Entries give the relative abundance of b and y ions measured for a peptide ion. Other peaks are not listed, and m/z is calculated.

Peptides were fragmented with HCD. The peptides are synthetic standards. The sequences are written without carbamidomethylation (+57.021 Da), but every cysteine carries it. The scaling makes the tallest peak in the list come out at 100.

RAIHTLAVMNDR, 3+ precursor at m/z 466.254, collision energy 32
175.119	31	y_1
228.146	2	b_2
239.648	48	b_4^2+
290.172	58	b_5^2+
341.230	31	b_3
346.714	14	b_6^2+
382.232	22	b_7^2+
404.189	15	y_3
478.288	40	b_4
535.229	51	y_4
579.336	15	b_5
634.298	51	y_5
692.420	3	b_6
705.335	100	y_6
763.457	6	b_7
818.419	30	y_7
919.467	8	y_8

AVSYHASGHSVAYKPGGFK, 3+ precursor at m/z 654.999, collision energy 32
147.113	13	y_1
171.113	41	b_2
258.145	30	b_3
455.712	27	b_9^2+
483.774	12	y_9^2+
499.228	50	b_10^2+
505.277	100	y_5
584.281	13	b_12^2+
633.372	15	y_6
667.846	13	y_13^2+
703.365	38	y_14^2+
771.894	53	y_15^2+
773.358	15	b_8
796.435	27	y_7
853.426	12	y_16^2+
867.472	78	y_8
896.942	74	y_17^2+
910.417	11	b_9
966.541	30	y_9
1053.573	30	y_10
1096.517	11	b_11

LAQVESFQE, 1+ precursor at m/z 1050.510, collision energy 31
185.128	17	b_2
276.119	19	y_2
313.187	100	b_3
412.255	27	b_4
423.187	9	y_3
541.298	17	b_5
628.330	16	b_6
775.398	11	b_7

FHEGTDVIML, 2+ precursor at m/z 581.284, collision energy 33
132.102	16	y_1
263.142	40	y_2
285.135	17	b_2
393.674	1	b_7^2+
414.177	11	b_3
471.199	3	b_4
572.246	4	b_5
687.273	36	b_6
786.342	100	b_7
899.426	56	b_8
1030.466	4	b_9

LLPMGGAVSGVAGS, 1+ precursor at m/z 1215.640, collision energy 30
227.175	7	b_2
234.108	4	y_3
324.228	6	b_3
477.230	8	y_6
512.290	7	b_5
569.312	6	b_6
576.299	10	y_7
640.349	44	b_7
739.417	32	b_8
761.379	6	y_10
826.449	13	b_9
883.471	18	b_10
982.539	23	b_11
989.472	100	y_12
1053.576	8	b_12
1102.556	6	y_13

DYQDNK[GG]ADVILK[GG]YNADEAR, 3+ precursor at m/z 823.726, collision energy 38
175.119	25	y_1
246.156	30	y_2
279.098	7	b_2
375.199	33	y_3
407.156	5	b_3
490.226	10	y_4
561.263	22	y_5
675.306	49	y_6
838.369	100	y_7
1064.428	10	b_8
1080.507	48	y_8
1193.591	38	y_9
1306.675	19	y_10

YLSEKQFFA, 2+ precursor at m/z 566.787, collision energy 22
237.123	20	y_2
277.155	47	b_2
364.187	4	b_3
384.192	2	y_3
428.714	2	y_7^2+
448.729	7	b_7^2+
485.256	2	y_8^2+
493.229	3	b_4
512.250	1	y_4
522.263	23	b_8^2+
621.324	2	b_5
640.345	5	y_5
749.383	6	b_6
769.388	6	y_6
856.420	100	y_7
896.451	34	b_7
969.504	7	y_8
1043.520	4	b_8

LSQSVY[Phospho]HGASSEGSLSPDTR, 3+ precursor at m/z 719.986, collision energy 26
175.119	1	y_1
201.123	20	b_2
244.627	7	y_4^2+
276.167	50	y_2
288.143	5	y_5^2+
329.182	5	b_3
344.685	1	y_6^2+
391.194	1	y_3
416.214	3	b_4
481.233	2	y_9^2+
488.246	65	y_4
512.218	6	b_9^2+
524.749	1	y_10^2+
555.734	8	b_10^2+
575.278	100	y_5
599.250	5	b_11^2+
663.772	18	b_12^2+
688.362	44	y_6
692.282	16	b_13^2+
700.824	6	y_14^2+
735.798	13	b_14^2+
775.394	30	y_7
792.341	6	b_15^2+
822.339	27	y_15^2+
832.416	85	y_8
835.857	9	b_16^2+
871.873	16	y_16^2+
915.389	76	y_17^2+
941.896	2	b_18^2+
961.458	15	y_9
979.418	11	y_18^2+
1022.934	40	y_19^2+
1023.430	49	b_9
1048.491	11	y_10
1110.462	7	b_10
1135.523	10	y_11
1197.494	2	b_11
1263.581	2	y_13
1326.536	2	b_12
1470.590	2	b_14

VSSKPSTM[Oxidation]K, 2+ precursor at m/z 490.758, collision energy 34
147.113	16	y_1
187.108	15	b_2
290.144	2	y_5^2+
294.148	8	y_2
354.191	6	y_6^2+
395.196	5	y_3
397.707	9	y_7^2+
402.235	2	b_4
441.223	42	y_8^2+
579.281	100	y_5
687.367	3	b_7
707.376	8	y_6
794.408	28	y_7
834.403	2	b_8
881.440	28	y_8

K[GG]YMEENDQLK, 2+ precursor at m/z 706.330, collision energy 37
147.113	50	y_1
260.197	34	y_2
388.255	30	y_3
406.208	27	b_2
503.282	24	y_4
537.249	35	b_3
617.325	29	y_5
746.368	24	y_6
795.334	11	b_5
875.411	57	y_7
1006.451	100	y_8
1169.514	53	y_9

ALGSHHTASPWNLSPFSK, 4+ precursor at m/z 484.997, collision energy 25
147.113	1	y_1
185.128	9	b_2
234.145	14	y_2
239.637	18	y_4^2+
283.153	4	y_5^2+
381.213	9	y_3
382.521	19	b_11^3+
420.535	4	b_12^3+
431.712	12	b_9^2+
466.241	5	b_5
478.266	90	y_4
480.238	9	b_10^2+
487.241	2	b_14^3+
565.298	55	y_5
573.278	29	b_11^2+
617.317	3	y_11^2+
630.299	100	b_12^2+
678.382	26	y_6
686.841	15	b_13^2+
775.385	7	b_8
792.425	15	y_7
862.417	12	b_9
1145.549	1	b_11

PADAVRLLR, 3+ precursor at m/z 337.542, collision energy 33
169.097	4	b_2
175.119	53	y_1
279.198	2	y_4^2+
284.124	5	b_3
288.203	10	y_2
328.732	4	y_5^2+
355.161	3	b_4
364.250	95	y_6^2+
401.287	25	y_3
421.764	29	y_7^2+
457.283	100	y_8^2+

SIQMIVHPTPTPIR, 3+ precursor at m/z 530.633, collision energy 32
175.119	10	y_1
193.132	1	y_3^2+
201.123	33	b_2
292.182	6	y_5^2+
329.182	14	b_3
385.256	13	y_3
391.232	9	y_7^2+
459.761	37	y_8^2+
486.303	2	y_4
509.296	7	y_9^2+
565.838	14	y_10^2+
583.356	29	y_5
631.358	31	y_11^2+
684.404	6	y_6
695.387	27	y_12^2+
781.457	100	y_7
918.516	20	y_8
1017.584	8	y_9
1130.668	3	y_10